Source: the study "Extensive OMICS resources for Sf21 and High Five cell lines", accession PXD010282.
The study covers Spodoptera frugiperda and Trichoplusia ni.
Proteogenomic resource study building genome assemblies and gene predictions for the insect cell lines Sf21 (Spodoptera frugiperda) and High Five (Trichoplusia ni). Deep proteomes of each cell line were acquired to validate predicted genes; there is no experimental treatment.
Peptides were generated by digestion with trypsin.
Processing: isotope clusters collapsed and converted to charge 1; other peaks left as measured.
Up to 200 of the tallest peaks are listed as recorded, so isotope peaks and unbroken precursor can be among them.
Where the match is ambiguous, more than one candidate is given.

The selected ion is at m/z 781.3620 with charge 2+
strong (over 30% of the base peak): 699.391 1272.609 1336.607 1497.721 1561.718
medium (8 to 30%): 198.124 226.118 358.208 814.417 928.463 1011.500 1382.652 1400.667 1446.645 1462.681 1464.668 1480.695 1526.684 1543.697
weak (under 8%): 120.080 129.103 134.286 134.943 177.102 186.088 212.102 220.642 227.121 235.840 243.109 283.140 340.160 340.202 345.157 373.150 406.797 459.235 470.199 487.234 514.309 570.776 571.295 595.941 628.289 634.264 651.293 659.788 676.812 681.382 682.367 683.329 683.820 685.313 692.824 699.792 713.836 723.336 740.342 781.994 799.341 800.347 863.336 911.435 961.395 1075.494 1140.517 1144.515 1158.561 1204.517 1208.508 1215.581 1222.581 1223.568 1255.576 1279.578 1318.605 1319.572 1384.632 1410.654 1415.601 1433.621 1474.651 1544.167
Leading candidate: PQGGFM[Oxidation]NDGQRPNK (confidence 99%)
Chemical formula: C64H100N22O22S
Bonds covered: 12 of 13
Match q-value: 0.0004
Order taken from the database: G9-Q10
Peak identities: 120.080 is immonium F; 129.103 is y(1)-H2O; 198.124 is a(2); 226.118 is b(2); 227.121 is b(2) isotope; 243.109 is QGG internal; 283.140 is b(3); 340.160 is b(4); 358.208 is y(3); 459.235 is a(5); 470.199 is b(5)-NH3; 487.234 is b(5); 514.309 is y(4); 634.264 is b(6); 651.293 is b(12)++; 682.367 is y(6)-NH3; 699.391 is y(6); 699.792 is b(13)-NH3++; 799.341 is b(8)-CH4SO; 814.417 is y(7); 863.336 is b(8); 911.435 is y(8)-NH3; 928.463 is y(8); 1011.500 is y(9)-CH4SO; 1075.494 is y(9); 1140.517 is b(11)-CH4SO; 1158.561 is y(10)-CH4SO; 1204.517 is b(11); 1215.581 is y(11)-CH4SO; 1272.609 is y(12)-CH4SO; 1279.578 is y(11); 1318.605 is y(12)-H2O; 1319.572 is y(12)-NH3; 1336.607 is y(12); 1400.667 is y(13)-CH4SO; 1415.601 is b(13); 1446.645 is y(13)-H2O; 1464.668 is y(13); 1561.718 is p